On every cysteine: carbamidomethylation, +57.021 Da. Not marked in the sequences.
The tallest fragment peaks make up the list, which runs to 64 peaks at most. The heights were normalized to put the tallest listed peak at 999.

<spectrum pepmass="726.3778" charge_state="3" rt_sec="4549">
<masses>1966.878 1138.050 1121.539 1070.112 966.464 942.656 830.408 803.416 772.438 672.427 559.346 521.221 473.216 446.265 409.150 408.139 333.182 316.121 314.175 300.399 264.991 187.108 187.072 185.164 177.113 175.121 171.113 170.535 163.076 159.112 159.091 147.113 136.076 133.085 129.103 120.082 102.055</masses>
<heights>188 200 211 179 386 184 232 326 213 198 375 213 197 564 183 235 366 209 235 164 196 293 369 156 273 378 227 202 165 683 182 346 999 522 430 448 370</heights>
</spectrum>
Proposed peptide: SVAELVALGEEIYDEIIADK
Estimated confidence: good, 90%
Not ruled out: -
Explained intensity: 48%; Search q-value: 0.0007; From protein: Phosphoserine phosphatase SerB1 (serB1, P9WGJ3); Taxon: Mycobacterium tuberculosis; Measured neutral mass: 2176.112 Da; Residues the ladder does not order: S1-V2, A3-I12, D14-E15, A18-D19
Fragment annotation:
102.055  imm E
129.103  y(1)-H2O
136.076  imm Y
147.113  y(1)
159.112  a(2)
187.108  b(2)
333.182  y(3)
408.139  internal YDE
446.265  y(4)
559.346  y(5)
803.416  y(7)
966.464  y(8)

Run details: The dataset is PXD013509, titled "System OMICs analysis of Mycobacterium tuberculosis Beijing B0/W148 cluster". Organism(s): Mycobacterium tuberculosis. Proteogenomic and multi-omics characterisation of Mycobacterium tuberculosis strain RUS_B0, a representative of the Beijing B0/W148 cluster, compared with reference strain H37Rv. Label-free proteomics of cultured cells was combined with genome and RNA-seq data to find expression differences, correct gene start sites and identify new genes; the H37Rv proteome came from a separate dataset. Conditions of this sample: material: cells; medium: Middlebrook 7H9 with OADC; extract: whole-cell lysate, in-gel trypsin digest. Digestion protease: trypsin. MS used: Q Exactive.